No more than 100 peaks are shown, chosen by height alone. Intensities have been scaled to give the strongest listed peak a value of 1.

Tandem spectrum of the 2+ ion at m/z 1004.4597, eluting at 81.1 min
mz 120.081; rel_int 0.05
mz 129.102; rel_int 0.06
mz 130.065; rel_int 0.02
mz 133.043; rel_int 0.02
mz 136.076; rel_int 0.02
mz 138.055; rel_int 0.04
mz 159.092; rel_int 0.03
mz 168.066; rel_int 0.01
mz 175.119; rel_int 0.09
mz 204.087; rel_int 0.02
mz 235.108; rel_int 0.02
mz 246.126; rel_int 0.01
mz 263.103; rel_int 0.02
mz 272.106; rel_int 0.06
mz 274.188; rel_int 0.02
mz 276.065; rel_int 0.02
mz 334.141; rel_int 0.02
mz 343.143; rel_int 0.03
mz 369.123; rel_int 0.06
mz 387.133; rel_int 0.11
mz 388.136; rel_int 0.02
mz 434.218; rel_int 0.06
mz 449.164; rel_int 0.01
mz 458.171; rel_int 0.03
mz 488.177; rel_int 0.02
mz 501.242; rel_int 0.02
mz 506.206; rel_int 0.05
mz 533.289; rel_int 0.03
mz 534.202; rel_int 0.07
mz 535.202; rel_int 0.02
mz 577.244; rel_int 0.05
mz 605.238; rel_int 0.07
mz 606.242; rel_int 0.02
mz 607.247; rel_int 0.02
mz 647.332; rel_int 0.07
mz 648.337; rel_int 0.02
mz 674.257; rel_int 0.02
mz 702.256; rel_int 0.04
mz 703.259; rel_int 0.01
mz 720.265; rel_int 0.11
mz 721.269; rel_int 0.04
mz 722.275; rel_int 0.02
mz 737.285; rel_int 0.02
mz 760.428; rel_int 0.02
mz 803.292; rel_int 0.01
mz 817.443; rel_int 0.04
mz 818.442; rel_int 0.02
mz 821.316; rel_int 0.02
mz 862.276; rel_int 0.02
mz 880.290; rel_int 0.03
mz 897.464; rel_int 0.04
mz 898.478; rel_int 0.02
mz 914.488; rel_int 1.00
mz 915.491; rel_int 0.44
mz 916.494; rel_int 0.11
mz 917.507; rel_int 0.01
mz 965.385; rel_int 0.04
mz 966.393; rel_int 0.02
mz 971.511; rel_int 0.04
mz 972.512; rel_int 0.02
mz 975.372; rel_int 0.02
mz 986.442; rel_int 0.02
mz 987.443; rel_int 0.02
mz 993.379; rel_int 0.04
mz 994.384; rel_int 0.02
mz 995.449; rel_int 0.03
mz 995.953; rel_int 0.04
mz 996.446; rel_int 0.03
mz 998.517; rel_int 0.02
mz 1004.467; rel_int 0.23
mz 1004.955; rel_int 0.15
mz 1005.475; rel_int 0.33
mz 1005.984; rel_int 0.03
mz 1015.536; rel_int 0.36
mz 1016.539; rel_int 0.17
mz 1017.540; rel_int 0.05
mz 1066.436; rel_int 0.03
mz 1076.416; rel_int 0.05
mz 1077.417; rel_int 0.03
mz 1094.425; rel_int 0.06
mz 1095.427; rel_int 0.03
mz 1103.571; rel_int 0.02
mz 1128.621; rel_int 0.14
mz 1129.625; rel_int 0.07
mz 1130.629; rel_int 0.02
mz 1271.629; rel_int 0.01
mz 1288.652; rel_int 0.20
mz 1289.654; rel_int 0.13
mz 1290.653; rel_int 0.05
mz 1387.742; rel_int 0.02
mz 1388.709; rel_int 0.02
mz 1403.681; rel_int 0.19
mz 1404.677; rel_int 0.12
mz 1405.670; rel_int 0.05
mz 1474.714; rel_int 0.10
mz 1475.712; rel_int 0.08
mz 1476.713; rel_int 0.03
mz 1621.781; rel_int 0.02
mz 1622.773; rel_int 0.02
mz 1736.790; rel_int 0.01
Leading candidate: C(+39.99)KDFADC(+57.02)LTPGLNVC(+57.02)VR
Reliability: likely
Neutral mass: 2006.905 Da
Ion assignments:
* 120.081 = imm. F
* 133.043 = imm. C(cam)
* 175.119 = y1
* 235.108 = int DF-CO
* 263.103 = int DF
* 272.106 = b2
* 274.188 = y2
* 276.065 = int DC(+57.02)
* 334.141 = int DFA
* 369.123 = b3-H2O
* 387.133 = b3
* 388.136 = b3 iso1
* 434.218 = y3
* 449.164 = int DFAD
* 506.206 = a4
* 533.289 = y4
* 534.202 = b4
* 535.202 = b4 iso1
* 577.244 = a5
* 605.238 = b5
* 606.242 = b5 iso1
* 647.332 = y5
* 648.337 = y5 iso1
* 702.256 = b6-H2O
* 703.259 = b6-H2O iso1
* 720.265 = b6
* 721.269 = b6 iso1
* 722.275 = b6 iso2
* 817.443 = y7
* 818.442 = y7 iso1
* 880.290 = b7
* 897.464 = y8-NH3
* 914.488 = y8
* 915.491 = y8 iso1
* 916.494 = y8 iso2
* 965.385 = a8
* 966.393 = a8 iso1
* 975.372 = b8-H2O
* 993.379 = b8
* 994.384 = b8 iso1
* 995.449 = precursor-H2O++
* 995.953 = precursor-H2O++ iso1
* 996.446 = precursor-H2O++ iso2
* 998.517 = y9-NH3
* 1015.536 = y9
* 1016.539 = y9 iso1
* 1017.540 = y9 iso2
* 1066.436 = a9
* 1076.416 = b9-H2O
* 1077.417 = b9-H2O iso1
* 1094.425 = b9
* 1095.427 = b9 iso1
* 1128.621 = y10
* 1129.625 = y10 iso1
* 1130.629 = y10 iso2
* 1271.629 = y11-NH3
* 1288.652 = y11
* 1289.654 = y11 iso1
* 1290.653 = y11 iso2
* 1403.681 = y12
* 1404.677 = y12 iso1
* 1405.670 = y12 iso2
* 1474.714 = y13
* 1475.712 = y13 iso1
* 1476.713 = y13 iso2
* 1621.781 = y14
* 1622.773 = y14 iso1

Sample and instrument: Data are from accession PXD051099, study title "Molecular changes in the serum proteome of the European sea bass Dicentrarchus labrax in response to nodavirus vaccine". Taxonomy: Dicentrarchus labrax. Sample conditions: material: blood serum. Enzymatic digestion was performed using trypsin. Instrument for these spectra: Orbitrap Exploris 480.